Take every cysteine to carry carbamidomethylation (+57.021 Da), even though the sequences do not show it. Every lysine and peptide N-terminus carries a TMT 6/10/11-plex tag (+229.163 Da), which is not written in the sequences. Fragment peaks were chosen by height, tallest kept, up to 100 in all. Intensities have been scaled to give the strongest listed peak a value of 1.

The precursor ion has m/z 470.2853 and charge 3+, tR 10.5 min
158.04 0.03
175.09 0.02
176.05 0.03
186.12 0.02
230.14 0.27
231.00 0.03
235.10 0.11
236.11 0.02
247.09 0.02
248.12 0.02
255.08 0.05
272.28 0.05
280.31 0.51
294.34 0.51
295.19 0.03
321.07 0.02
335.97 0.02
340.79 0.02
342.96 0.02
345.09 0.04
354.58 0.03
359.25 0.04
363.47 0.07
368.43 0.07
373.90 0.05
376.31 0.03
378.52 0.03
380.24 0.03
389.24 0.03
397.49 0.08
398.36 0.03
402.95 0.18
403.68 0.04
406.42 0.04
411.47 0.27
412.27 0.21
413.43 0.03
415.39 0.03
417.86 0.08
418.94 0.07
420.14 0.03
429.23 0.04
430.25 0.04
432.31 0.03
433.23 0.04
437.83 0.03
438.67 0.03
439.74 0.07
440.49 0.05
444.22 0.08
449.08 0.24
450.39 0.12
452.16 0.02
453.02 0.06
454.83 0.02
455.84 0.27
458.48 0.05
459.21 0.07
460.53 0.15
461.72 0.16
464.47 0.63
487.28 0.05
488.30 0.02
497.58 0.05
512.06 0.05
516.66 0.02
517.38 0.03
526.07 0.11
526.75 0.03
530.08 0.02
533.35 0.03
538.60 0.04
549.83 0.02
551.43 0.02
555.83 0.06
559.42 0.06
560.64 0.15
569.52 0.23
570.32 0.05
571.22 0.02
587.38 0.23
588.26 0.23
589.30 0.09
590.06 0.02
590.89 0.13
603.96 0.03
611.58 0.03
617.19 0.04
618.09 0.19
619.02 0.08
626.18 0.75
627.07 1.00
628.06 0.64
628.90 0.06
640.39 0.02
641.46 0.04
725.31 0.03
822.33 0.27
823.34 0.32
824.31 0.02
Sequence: KPHTQSPR, confident
Modified residues: only the fixed ones
Chemical formula: C56[13C]8H107N17[15N]2O16
Error: -0.8 ppm
Intensity explained: 29%
Bond coverage: 7 of 7
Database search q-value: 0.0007
Protein match: Pre-B-cell leukemia transcription factor-interacting protein 1 (Pbxip1, Q3TVI8)
Precursor neutral mass: 1407.834 Da
Residues whose order the peaks leave open: none
Explained peaks: 175.09 (y1+); 235.10 (y4-H2O++); 294.34 (b1++ or y5++); 359.25 (y3+); 411.47 (b3++ or y7++); 461.72 (b4++); 464.47 (prec-H2O+++); 487.28 (y4+); 526.07 (b5++); 569.52 (b6++); 587.38 (b1+); 588.26 (y5+); 589.30 (y5+ isotope); 618.09 (b7++); 725.31 (y6+); 822.33 (y7+)

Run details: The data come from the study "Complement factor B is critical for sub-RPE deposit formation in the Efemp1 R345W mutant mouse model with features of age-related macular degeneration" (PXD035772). Source species: Mus musculus. The sample was digested using trypsin. Spectra from Orbitrap Fusion Lumos, fragmentation method CID. Fragment tolerance: 0.5 m/z.